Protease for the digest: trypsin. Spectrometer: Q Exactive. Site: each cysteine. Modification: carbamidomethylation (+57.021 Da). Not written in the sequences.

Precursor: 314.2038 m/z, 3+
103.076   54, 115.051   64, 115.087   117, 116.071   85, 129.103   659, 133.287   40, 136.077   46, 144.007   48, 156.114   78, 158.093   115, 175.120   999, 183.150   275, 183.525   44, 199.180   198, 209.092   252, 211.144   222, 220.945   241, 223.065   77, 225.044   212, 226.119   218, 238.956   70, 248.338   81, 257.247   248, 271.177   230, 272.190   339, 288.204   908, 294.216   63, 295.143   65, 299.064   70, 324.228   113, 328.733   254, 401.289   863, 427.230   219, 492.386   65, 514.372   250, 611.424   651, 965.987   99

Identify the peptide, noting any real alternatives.
#1 GAQLGILIR, probability 0.98

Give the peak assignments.
y1+ 175.120
y2+ 288.204
y3+ 401.289
y4+ 514.372
y2-NH3+ 271.177
b5+ 427.230
y1-NH3+ 158.093

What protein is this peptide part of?
P-type Cu(+) transporter (HMPREF9195_02061, A0AA87TE69, Treponema medium), residues 417 to 425.